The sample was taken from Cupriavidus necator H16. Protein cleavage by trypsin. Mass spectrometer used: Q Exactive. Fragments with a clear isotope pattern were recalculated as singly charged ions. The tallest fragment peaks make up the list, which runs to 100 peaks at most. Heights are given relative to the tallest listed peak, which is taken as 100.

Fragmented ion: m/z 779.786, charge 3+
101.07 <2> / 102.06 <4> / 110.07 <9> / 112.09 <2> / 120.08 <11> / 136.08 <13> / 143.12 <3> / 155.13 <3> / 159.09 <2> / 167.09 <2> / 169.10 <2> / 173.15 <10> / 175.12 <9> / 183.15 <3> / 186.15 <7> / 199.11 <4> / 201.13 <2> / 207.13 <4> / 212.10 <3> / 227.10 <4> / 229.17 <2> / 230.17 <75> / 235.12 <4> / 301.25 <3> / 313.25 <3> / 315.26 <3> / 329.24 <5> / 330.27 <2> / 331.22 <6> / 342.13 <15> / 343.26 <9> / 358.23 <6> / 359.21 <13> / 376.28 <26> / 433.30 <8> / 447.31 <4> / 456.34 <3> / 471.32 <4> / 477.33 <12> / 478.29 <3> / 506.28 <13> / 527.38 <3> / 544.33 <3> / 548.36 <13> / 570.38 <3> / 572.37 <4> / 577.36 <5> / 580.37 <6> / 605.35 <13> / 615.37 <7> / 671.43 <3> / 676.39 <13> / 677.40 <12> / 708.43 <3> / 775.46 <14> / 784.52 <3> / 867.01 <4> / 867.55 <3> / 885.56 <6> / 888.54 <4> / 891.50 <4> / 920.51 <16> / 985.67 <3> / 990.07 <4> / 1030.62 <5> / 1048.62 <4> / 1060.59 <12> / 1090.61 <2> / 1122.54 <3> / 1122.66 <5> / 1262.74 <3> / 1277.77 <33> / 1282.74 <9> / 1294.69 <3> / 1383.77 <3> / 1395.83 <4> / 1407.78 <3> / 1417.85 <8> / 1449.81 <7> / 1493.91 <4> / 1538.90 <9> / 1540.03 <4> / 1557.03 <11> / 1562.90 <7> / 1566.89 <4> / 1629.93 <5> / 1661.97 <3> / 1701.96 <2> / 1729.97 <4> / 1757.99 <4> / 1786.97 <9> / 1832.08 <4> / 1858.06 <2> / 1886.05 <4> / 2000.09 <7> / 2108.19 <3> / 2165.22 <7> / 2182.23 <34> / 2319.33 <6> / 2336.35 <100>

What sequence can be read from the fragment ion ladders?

Given a precursor m/z of 779.786 and a charge of 3+, the neutral mass equals 2336.336 Da.

y series, read from the C-terminus, starting from water plus a proton (19.018):
y1 376.28: +357.26 = K(+229.16)
y2 433.30: +57.02 = G
y3 580.37: +147.07 = F
y4 708.43: +128.06 = Q
y6 920.51: +212.08 = a gap that may be D + P (this step gives no order)
y7 1277.77: +357.26 = K(+229.16)
y9 1449.81: +172.04 = a gap that may be D + G (this step gives no order)
y10 1562.90: +113.09 = L/I
y11 1661.97: +99.07 = V
y13 1832.08: +170.11 = a gap that may be A + V, or G + L/I (this step gives no order)
Interval from the last y ion to the full peptide (MH+): 505.26 = a gap that may be E + F, after taking off the terminal +229.16 (this step gives no order)

b ladder, read from the N-terminal end, beginning with a proton (1.007):
b1 359.21: +358.20 = E with the terminal +229.16
b2 506.28: +147.07 = F
b3 605.35: +99.07 = V
b4 676.39: +71.04 = A
b5 775.46: +99.07 = V
b6 888.54: +113.08 = L/I
b8 1060.59: +172.05 = a gap that may be D + G (this step gives no order)
b9 1417.85: +357.26 = K(+229.16)
b11 1629.93: +212.08 = a gap that may be D + P (this step gives no order)
b12 1757.99: +128.06 = Q
Remainder from the last b ion to MH+ minus water: 561.34 = an open gap

The steps fix [TMT6plex]-EFVAVL[gap 172.05]K[TMT6plex][gap 212.08]QFGK[TMT6plex], where a mass stands for residues that they leave open. L stands for leucine or isoleucine, which have the same mass.

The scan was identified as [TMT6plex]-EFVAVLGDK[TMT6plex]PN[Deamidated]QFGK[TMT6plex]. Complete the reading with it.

The gap of 172.05 is GD, calculated 172.048.
The gap of 212.08 is PN[Deamidated], calculated 212.080.
The peptide's calculated mass is 2336.335 Da.

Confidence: strong, 90%
Close rivals: [TMT6plex]-EFVAVLGDK[TMT6plex]PNQ[Deamidated]FGK[TMT6plex], very weak, 5%
Interpreted peaks, taking the likeliest candidate: whole tag = 230.17 | y7+ = 1277.77 | y1+ = 376.28 | y6+ = 920.51 | b5+ = 775.46 | b4+ = 676.39 | b3+ = 605.35 | b2+ = 506.28 | b1+ = 359.21 | b8+ = 1060.59 | immonium F = 120.08 | b9+ = 1417.85 | y2+ = 433.30 | y9+ = 1449.81 | y10+ = 1562.90 | a1+ = 331.22 | y3+ = 580.37 | b11+ = 1629.93 | a3+ = 577.36 | y13+ = 1832.08 | b6+ = 888.54 | b12+ = 1757.99 | y12++ = 867.01 | y14++ = 990.07 | immonium E = 102.06 | a2+ = 478.29 | y4+ = 708.43 | y11+ = 1661.97 | immonium Q = 101.07